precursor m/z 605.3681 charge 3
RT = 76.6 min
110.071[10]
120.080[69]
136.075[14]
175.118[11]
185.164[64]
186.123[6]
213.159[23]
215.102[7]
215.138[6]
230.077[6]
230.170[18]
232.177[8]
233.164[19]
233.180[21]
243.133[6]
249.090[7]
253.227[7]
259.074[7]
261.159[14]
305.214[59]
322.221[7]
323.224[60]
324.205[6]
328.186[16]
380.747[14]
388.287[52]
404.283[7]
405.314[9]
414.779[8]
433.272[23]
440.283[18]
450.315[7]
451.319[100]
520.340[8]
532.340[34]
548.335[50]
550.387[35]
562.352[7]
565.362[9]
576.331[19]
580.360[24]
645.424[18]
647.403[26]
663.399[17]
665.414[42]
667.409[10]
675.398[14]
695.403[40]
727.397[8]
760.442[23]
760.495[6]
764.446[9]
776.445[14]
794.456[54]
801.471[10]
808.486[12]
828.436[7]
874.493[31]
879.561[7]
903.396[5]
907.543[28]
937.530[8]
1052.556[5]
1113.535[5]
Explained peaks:
imm. F	120.080
a2	185.164
b2	213.159
cleaved tag	305.214
y3-H2O^2+	324.205
b3	328.186
b4^2+	380.747
y1	451.319
y2	550.387
y3-H2O	647.403
y3	665.414
internal DK(tmtpro)F	695.403
y4-H2O	776.445
y4	794.456
y8^2+	801.471
internal DK(tmtpro)FL	808.486
precursor^2+	907.543
Best hit: LVDK(tmtpro)FLEDVK(tmtpro)
Confidence in the match: near certain, 99%
Mods: a TMTpro tag on K4 and a TMTpro tag on K10
Formula: C72[13C]14H142N14[15N]4O23
Mass error: -1.2 ppm
Intensity explained: 47%
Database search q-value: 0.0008
From protein: Alpha-1-antitrypsin (SERPINA1, P01009)
Residues: 150-159
Taxon: Homo sapiens
Order taken from the database: L1-V2, F5-L6

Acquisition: This sample is of Homo sapiens origin. Proteins were proteolysed with trypsin. Fragment spectra were generated by HCD and measured on Orbitrap Exploris 480.